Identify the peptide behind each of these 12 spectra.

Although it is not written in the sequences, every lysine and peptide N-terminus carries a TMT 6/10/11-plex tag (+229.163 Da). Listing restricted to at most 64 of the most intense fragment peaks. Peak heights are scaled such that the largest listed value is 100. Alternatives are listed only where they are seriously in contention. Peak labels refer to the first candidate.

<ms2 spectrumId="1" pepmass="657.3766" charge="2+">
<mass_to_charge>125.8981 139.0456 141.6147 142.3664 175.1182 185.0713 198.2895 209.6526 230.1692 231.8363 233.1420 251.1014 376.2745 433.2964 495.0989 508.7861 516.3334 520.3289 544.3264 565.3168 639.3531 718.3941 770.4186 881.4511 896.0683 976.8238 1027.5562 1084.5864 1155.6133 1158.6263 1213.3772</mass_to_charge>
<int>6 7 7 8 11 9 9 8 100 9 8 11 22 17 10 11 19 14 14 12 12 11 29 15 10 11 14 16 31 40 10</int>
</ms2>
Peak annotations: 376.2745 -> y1 | 433.2964 -> y2 | 770.4186 -> y5 | 1027.5562 -> y8 | 544.3264 -> b4 | 718.3941 -> b6 | 881.4511 -> b7 | 516.3334 -> a4 | 230.1692 -> intact tag
Suggested sequence: GSGISSYGK
Confidence in the match: 0.98
Alternative assignments: none close
Precursor mass error: -0.5 ppm
Intensity explained: 47%
Residues the ladder does not order: S2-I4

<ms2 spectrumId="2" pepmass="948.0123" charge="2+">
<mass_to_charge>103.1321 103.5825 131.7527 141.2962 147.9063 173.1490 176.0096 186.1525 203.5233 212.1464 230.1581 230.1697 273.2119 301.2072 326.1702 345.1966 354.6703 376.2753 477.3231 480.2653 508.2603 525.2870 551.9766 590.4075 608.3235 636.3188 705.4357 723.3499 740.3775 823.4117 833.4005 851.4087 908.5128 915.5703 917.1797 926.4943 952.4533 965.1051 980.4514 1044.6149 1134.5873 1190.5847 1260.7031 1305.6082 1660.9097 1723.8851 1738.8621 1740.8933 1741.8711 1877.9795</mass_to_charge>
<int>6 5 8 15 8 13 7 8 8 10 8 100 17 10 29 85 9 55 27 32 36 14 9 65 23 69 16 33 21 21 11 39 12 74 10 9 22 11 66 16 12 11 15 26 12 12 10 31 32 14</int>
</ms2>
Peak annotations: 376.2753 -> y1 | 477.3231 -> y2 | 590.4075 -> y3 | 705.4357 -> y4 | 915.5703 -> y6 | 1044.6149 -> y7 | 345.1966 -> b1 | 508.2603 -> b2 | 636.3188 -> b3 | 723.3499 -> b4 | 851.4087 -> b5 | 980.4514 -> b6 | 1190.5847 -> b8 | 1305.6082 -> b9 | 833.4005 -> b5-18 | 480.2653 -> a2 | 608.3235 -> a3 | 823.4117 -> a5 | 952.4533 -> a6 | 326.1702 -> PLD internal | 230.1697 -> intact tag
Suggested sequence: DYQSQEPLDLTK
Confidence in the match: 0.99
Alternative assignments: none close
Precursor mass error: +0.6 ppm
Intensity explained: 71%
Residues the ladder does not order: P7-L8

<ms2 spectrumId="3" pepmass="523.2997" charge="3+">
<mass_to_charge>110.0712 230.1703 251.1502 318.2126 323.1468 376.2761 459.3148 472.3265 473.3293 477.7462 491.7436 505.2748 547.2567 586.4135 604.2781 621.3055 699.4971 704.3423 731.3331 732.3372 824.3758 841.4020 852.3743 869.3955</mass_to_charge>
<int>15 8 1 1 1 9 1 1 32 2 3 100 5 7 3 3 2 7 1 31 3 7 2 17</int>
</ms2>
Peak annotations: 376.2761 -> y1 | 473.3293 -> y2 | 586.4135 -> y3 | 699.4971 -> y4 | 547.2567 -> b3 | 604.2781 -> b4 | 732.3372 -> b5 | 869.3955 -> b6 | 491.7436 -> b7^2 | 852.3743 -> b6-17 | 704.3423 -> a5 | 841.4020 -> a6 | 251.1502 -> HL internal | 323.1468 -> GQH internal | 110.0712 -> Imm-H | 230.1703 -> intact tag
Suggested sequence: DSDGQHLLPK
Confidence in the match: 0.99
Alternative assignments: none close
Precursor mass error: +0.1 ppm
Intensity explained: 57%
Residues the ladder does not order: D1-D3

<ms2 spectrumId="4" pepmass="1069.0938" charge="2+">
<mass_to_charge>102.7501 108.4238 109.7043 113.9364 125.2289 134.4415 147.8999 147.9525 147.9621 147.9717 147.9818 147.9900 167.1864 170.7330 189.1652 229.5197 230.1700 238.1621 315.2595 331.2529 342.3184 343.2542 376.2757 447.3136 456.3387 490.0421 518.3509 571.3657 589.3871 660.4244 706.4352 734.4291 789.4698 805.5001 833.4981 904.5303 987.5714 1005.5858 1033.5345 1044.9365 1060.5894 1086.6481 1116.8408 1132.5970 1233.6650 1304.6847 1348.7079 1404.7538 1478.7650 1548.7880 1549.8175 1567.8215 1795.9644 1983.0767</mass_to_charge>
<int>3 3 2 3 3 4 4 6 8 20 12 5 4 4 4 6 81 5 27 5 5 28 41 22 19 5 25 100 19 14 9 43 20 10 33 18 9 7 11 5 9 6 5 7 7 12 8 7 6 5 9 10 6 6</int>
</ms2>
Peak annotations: 376.2757 -> y1 | 447.3136 -> y2 | 518.3509 -> y3 | 589.3871 -> y4 | 660.4244 -> y5 | 789.4698 -> y6 | 1033.5345 -> y8 | 1132.5970 -> y9 | 1233.6650 -> y10 | 1304.6847 -> y11 | 343.2542 -> b1 | 456.3387 -> b2 | 571.3657 -> b3 | 734.4291 -> b4 | 833.4981 -> b5 | 904.5303 -> b6 | 1005.5858 -> b7 | 1348.7079 -> b10 | 1548.7880 -> b12 | 987.5714 -> b7-18 | 1086.6481 -> b8-18 | 315.2595 -> a1 | 706.4352 -> a4 | 805.5001 -> a5 | 1060.5894 -> precursor-17^2 | 230.1700 -> intact tag
Suggested sequence: LLDYVATVEDEAAAAK
Confidence in the match: 0.99
Alternative assignments: none close
Precursor mass error: +0.5 ppm
Intensity explained: 78%
Residues the ladder does not order: E9-D10

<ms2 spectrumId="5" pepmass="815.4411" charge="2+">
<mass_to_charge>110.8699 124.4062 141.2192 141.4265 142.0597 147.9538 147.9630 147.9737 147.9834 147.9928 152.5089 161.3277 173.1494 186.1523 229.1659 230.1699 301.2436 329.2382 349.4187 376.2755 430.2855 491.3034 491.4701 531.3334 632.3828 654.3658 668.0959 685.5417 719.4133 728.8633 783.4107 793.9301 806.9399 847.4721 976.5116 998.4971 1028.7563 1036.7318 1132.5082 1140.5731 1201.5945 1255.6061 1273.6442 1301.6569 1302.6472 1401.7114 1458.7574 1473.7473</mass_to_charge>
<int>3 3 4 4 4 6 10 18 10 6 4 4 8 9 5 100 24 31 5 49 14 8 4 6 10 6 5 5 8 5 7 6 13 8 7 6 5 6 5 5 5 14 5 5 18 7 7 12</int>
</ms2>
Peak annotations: 376.2755 -> y1 | 491.3034 -> y2 | 654.3658 -> y3 | 783.4107 -> y4 | 998.4971 -> y6 | 329.2382 -> b1 | 430.2855 -> b2 | 531.3334 -> b3 | 632.3828 -> b4 | 719.4133 -> b5 | 847.4721 -> b6 | 976.5116 -> b7 | 301.2436 -> a1 | 230.1699 -> intact tag
Suggested sequence: VTTTSQEYDK
Confidence in the match: 0.99
Alternative assignments: none close
Precursor mass error: +0.8 ppm
Intensity explained: 55%
Residues the ladder does not order: none

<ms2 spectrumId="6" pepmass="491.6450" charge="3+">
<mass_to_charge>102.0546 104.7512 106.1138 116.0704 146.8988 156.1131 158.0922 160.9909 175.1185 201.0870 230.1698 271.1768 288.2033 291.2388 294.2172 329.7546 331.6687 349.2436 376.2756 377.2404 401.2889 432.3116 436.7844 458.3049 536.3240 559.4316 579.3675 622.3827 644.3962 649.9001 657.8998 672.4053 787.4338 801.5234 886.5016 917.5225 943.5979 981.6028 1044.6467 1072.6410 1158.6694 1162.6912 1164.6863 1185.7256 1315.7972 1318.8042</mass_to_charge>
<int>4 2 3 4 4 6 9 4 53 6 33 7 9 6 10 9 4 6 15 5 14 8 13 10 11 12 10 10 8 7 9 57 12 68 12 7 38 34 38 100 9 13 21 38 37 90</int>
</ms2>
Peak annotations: 175.1185 -> y1 | 288.2033 -> y2 | 401.2889 -> y3 | 672.4053 -> y6 | 787.4338 -> y7 | 886.5016 -> y8 | 294.2172 -> b1^2 | 801.5234 -> b3 | 436.7844 -> b4^2 | 943.5979 -> b5 | 1072.6410 -> b6 | 1185.7256 -> b7 | 158.0922 -> y1-17 | 271.1768 -> y2-17 | 559.4316 -> a1 | 1044.6467 -> a6 | 201.0870 -> AE internal | 102.0546 -> Imm-E | 230.1698 -> intact tag
Suggested sequence: KVDAAELLR
Confidence in the match: 0.99
Alternative assignments: none close
Precursor mass error: +0.2 ppm
Intensity explained: 60%
Residues the ladder does not order: none

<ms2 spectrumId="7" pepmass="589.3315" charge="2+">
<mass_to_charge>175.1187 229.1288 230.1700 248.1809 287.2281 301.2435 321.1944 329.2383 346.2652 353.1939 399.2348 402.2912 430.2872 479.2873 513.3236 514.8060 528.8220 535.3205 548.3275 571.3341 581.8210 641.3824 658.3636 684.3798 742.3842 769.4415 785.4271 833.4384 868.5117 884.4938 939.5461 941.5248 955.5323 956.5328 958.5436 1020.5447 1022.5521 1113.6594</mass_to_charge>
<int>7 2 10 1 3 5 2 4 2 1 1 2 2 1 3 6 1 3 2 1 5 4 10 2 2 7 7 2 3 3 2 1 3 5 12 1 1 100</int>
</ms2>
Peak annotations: 175.1187 -> y1 | 329.2383 -> b1 | 430.2872 -> b2 | 833.4384 -> b5 | 229.1288 -> y2-17 | 684.3798 -> y6-64 | 785.4271 -> y7-64 | 513.3236 -> b3-64 | 641.3824 -> b4-64 | 769.4415 -> b5-64 | 868.5117 -> b6-64 | 939.5461 -> b7-64 | 301.2435 -> a1 | 402.2912 -> a2 | 230.1700 -> intact tag
Suggested sequence: VTM[Oxidation]QQVAR
Confidence in the match: 0.90
Alternative assignments: none close
Precursor mass error: -0.3 ppm
Intensity explained: 26%
Residues the ladder does not order: M3-Q5, V6-A7

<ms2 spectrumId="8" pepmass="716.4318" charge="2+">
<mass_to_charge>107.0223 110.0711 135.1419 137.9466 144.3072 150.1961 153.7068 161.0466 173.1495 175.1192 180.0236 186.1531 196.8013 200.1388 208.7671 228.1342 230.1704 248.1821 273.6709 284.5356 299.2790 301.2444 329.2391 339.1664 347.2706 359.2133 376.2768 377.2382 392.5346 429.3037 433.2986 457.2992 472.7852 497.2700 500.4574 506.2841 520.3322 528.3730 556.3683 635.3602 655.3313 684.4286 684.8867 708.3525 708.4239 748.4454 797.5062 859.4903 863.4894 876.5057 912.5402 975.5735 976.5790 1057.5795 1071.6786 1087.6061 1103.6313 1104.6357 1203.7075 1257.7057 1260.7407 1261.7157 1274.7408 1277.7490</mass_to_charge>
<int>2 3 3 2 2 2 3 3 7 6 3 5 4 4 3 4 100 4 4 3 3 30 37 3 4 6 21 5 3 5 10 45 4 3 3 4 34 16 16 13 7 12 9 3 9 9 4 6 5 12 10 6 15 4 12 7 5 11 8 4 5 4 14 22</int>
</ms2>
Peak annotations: 376.2768 -> y1 | 433.2986 -> y2 | 520.3322 -> y3 | 635.3602 -> y4 | 748.4454 -> y5 | 876.5057 -> y6 | 975.5735 -> y7 | 1103.6313 -> y8 | 329.2391 -> b1 | 457.2992 -> b2 | 556.3683 -> b3 | 684.4286 -> b4 | 797.5062 -> b5 | 912.5402 -> b6 | 301.2444 -> a1 | 429.3037 -> a2 | 528.3730 -> a3 | 200.1388 -> QV-28 internal | 228.1342 -> QV internal | 230.1704 -> intact tag
Suggested sequence: VQVQLDSGK
Confidence in the match: 0.99
Alternative assignments: none close
Precursor mass error: -0.6 ppm
Intensity explained: 62%
Residues the ladder does not order: none

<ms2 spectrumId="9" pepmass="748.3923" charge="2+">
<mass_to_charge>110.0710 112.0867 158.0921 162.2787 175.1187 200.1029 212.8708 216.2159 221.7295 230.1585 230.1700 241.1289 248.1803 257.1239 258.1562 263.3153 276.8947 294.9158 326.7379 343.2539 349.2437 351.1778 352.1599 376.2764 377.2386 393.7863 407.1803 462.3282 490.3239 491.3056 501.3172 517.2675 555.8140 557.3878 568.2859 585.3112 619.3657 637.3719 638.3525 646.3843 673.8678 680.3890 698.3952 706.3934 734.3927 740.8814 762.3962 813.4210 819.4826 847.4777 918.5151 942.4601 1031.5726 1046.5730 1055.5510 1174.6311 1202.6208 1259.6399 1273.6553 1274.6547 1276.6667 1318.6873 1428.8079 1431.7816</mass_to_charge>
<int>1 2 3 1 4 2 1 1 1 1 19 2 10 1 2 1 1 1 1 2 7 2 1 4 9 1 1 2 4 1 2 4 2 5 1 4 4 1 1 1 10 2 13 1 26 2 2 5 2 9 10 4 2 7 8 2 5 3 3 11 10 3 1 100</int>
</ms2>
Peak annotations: 175.1187 -> y1 | 762.3962 -> y6 | 377.2386 -> b1 | 490.3239 -> b2 | 619.3657 -> b3 | 734.3927 -> b4 | 847.4777 -> b5 | 918.5151 -> b6 | 1046.5730 -> b7 | 1174.6311 -> b8 | 158.0921 -> y1-17 | 258.1562 -> y2-64 | 585.3112 -> y5-64 | 698.3952 -> y6-64 | 813.4210 -> y7-64 | 942.4601 -> y8-64 | 1055.5510 -> y9-64 | 349.2437 -> a1 | 462.3282 -> a2 | 706.3934 -> a4 | 819.4826 -> a5 | 112.0867 -> Imm-R-17 | 230.1700 -> intact tag
Suggested sequence: FLEDIAQQM[Oxidation]R
Confidence in the match: 0.99
Alternative assignments: none close
Precursor mass error: -0.2 ppm
Intensity explained: 41%
Residues the ladder does not order: none

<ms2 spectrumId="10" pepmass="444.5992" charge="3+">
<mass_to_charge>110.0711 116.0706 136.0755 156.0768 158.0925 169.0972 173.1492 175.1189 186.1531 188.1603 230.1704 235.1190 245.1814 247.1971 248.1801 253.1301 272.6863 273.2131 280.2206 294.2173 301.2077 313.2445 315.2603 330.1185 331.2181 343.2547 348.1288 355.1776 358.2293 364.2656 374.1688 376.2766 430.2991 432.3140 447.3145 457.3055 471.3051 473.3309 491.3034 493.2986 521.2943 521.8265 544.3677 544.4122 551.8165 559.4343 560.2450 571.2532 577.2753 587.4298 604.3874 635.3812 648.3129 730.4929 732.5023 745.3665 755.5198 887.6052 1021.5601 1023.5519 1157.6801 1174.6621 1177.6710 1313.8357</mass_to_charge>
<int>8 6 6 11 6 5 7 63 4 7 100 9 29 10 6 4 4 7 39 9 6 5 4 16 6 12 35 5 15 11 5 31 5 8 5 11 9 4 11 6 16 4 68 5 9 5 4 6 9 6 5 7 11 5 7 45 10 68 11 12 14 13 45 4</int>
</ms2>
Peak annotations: 175.1189 -> y1 | 577.2753 -> y4 | 648.3129 -> y5 | 745.3665 -> y6 | 587.4298 -> b1 | 294.2173 -> b1^2 | 755.5198 -> b3 | 471.3051 -> b4^2 | 521.8265 -> b5^2 | 1157.6801 -> b6 | 158.0925 -> y1-17 | 374.1688 -> y3-17 | 560.2450 -> y4-17 | 559.4343 -> a1 | 355.1776 -> PAW internal | 571.2532 -> PAWTD internal | 230.1704 -> intact tag
Suggested sequence: KPAWTDR
Confidence in the match: 0.99
Alternative assignments: none close
Precursor mass error: -0.4 ppm
Intensity explained: 33%
Residues the ladder does not order: none

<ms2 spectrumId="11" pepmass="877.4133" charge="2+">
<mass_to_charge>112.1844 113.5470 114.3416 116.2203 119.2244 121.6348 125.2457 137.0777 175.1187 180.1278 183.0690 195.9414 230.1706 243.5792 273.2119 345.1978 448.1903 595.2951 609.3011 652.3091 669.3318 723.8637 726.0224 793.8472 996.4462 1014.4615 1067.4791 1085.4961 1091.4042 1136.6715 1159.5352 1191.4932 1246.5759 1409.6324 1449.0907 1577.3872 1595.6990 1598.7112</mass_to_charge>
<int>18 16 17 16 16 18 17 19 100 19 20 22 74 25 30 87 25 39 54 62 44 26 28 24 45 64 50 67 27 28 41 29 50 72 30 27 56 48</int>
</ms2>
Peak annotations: 175.1187 -> y1 | 669.3318 -> y6 | 1159.5352 -> y12 | 1246.5759 -> y13 | 1409.6324 -> y14 | 345.1978 -> b1 | 595.2951 -> b3 | 1014.4615 -> b8 | 1085.4961 -> b9 | 652.3091 -> y6-17 | 996.4462 -> b8-18 | 1067.4791 -> b9-18 | 230.1706 -> intact tag
Suggested sequence: DYSSGSSTAPGPQDR
Confidence in the match: 0.90
Alternative assignments: none close
Precursor mass error: +0.2 ppm
Intensity explained: 55%
Residues the ladder does not order: S4-T8, P10-D14

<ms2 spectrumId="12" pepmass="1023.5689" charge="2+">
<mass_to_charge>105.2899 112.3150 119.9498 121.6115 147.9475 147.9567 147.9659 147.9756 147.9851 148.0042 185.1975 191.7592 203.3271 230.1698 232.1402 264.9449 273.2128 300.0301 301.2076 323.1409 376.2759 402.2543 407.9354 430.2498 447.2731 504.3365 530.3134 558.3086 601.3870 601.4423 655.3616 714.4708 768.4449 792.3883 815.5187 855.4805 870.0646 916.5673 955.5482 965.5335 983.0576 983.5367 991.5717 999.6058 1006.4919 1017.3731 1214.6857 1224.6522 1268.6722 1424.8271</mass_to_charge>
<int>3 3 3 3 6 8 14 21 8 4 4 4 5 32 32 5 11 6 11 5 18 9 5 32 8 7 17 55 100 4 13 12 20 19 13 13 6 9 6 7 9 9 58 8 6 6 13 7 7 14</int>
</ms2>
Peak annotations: 376.2759 -> y1 | 504.3365 -> y2 | 601.3870 -> y3 | 714.4708 -> y4 | 815.5187 -> y5 | 916.5673 -> y6 | 301.2076 -> b1 | 430.2498 -> b2 | 558.3086 -> b3 | 655.3616 -> b4 | 768.4449 -> b5 | 855.4805 -> b6 | 983.5367 -> b7 | 999.6058 -> y7-64 | 1424.8271 -> y11-64 | 965.5335 -> b7-18 | 1268.6722 -> b10-64 | 273.2128 -> a1 | 402.2543 -> a2 | 530.3134 -> a3 | 955.5482 -> a7 | 991.5717 -> precursor-64^2 | 230.1698 -> intact tag
Suggested sequence: AEQPISQM[Oxidation]TTLPQK
Confidence in the match: 0.99
Alternative assignments: none close
Precursor mass error: -0.0 ppm
Intensity explained: 69%
Residues the ladder does not order: none

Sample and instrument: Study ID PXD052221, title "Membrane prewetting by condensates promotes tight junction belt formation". Sampled organism(s): Canis lupus familiaris. Time-resolved APEX2 proximity proteomics of ZO-1 in MDCK-II cells after a calcium switch, to follow how tight junction composition changes during belt assembly. Samples are compared with the calcium-depleted state (time zero) using TMT10plex labelling. Digestion protease: trypsin. MS used: Orbitrap Fusion Lumos.